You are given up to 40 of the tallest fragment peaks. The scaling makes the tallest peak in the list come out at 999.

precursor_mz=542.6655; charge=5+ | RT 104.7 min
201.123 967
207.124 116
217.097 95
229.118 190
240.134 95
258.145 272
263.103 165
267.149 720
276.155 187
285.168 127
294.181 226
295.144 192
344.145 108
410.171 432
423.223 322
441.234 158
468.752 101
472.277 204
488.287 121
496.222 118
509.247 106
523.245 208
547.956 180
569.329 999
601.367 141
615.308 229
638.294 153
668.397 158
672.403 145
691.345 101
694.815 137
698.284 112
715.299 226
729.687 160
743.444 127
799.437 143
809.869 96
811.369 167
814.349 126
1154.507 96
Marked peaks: 276.155: y2 +EK, 472.277: y4 +PV, 569.329: y5 +P, 285.168: y5 2+, 668.397: y6 +V, 799.437: y7 +M, 468.752: y8 2+ +H, 547.956: y14 3+, 615.308: y16 3+ +SD, 691.345: y18 3+ +DI, 729.687: y19 3+ +D, 295.144: b2 +FF, 410.171: b3 +D, 258.145: y2-H2O, 267.149: a2, 201.123: int(IS), 229.118: int(DI), 263.103: int(FD), 294.181: int(VPP), 344.145: int(DID), 423.223: int(PPVE)
Top hit: FFDIDDISDHRSDLPHMVPPVEK [99%]
Precursor error: +0.2 ppm
Protein: 3-mercaptopyruvate sulfurtransferase (SPO3719, Q5LM45)
Organism: Ruegeria pomeroyi
Precursor neutral mass: 2708.291 Da

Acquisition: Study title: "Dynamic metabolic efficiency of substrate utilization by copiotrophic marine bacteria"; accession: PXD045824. The study covers Alteromonas macleodii and Ruegeria pomeroyi DSS-3. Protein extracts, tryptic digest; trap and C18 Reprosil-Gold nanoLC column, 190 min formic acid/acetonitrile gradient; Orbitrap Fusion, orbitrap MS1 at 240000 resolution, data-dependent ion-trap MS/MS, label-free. Recorded for this sample: strain: DSS-3; material: cells; medium: glucose + acetate. Proteins were subjected to digestion with trypsin. Measurements were performed with Orbitrap Fusion as the instrument.